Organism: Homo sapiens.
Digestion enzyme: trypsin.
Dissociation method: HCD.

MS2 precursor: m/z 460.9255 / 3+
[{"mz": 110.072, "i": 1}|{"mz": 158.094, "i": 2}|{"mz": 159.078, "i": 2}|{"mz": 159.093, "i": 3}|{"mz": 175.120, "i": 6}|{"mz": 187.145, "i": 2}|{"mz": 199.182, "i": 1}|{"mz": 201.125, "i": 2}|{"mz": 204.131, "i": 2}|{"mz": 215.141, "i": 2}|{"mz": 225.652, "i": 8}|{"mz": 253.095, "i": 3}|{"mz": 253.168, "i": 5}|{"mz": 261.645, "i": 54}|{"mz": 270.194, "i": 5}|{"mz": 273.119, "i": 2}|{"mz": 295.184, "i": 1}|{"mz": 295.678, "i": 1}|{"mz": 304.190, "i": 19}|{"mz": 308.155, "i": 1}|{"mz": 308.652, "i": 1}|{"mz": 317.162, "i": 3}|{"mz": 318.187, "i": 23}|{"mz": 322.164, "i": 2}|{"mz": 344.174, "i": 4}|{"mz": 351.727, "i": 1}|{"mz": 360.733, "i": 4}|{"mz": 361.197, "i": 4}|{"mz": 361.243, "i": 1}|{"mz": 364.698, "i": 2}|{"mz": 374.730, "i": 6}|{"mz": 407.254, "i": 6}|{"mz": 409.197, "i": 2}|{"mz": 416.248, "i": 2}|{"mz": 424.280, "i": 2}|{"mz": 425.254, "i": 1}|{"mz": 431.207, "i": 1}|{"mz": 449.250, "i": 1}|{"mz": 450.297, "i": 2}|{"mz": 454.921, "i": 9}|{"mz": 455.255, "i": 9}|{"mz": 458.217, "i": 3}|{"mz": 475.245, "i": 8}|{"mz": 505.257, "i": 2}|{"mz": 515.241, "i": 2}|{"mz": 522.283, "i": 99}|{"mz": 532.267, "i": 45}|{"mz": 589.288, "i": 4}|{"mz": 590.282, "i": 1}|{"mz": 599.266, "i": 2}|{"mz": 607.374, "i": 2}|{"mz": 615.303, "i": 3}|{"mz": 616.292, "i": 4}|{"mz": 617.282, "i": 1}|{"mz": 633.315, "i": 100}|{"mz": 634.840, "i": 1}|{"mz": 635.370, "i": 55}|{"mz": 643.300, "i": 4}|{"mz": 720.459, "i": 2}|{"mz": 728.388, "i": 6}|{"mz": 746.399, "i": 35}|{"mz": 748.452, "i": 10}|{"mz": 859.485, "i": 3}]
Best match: IRHDILTGNWR
Est. probability: 0.99
Could also be: none in contention
Molecular formula: C61H97N21O16
Precursor error: +9.0 ppm
Share of listed intensity explained: 90%
Precursor neutral mass: 1379.755 Da
Residues the ladder does not order: I1-R2
Labelled peaks:
110.072,immonium H
158.094,y1-NH3
159.078,internal TG
159.093,immonium W
175.120,y1
187.145,internal LT-CO
204.131,b3²⁺
215.141,internal LT
253.095,internal HD
253.168,b2-NH3
261.645,b4²⁺
270.194,b2
273.119,internal TGN
308.155,y5-H2O²⁺
308.652,y5-NH3²⁺
317.162,y5²⁺
318.187,b5²⁺
344.174,y2-NH3
361.197,y2
364.698,y6-H2O²⁺
374.730,b6²⁺
407.254,b3
409.197,internal RHD
416.248,b7-H2O²⁺
425.254,b7²⁺
454.921,precursor-H2O³⁺
455.255,precursor-H2O³⁺ 13C
458.217,y3-NH3
475.245,y3
505.257,b4-NH3
515.241,y4-NH3
522.283,b4
532.267,y4
607.374,a5
615.303,y5-H2O
616.292,y5-NH3
633.315,y5
635.370,b5
720.459,a6
728.388,y6-H2O
746.399,y6
748.452,b6
859.485,y7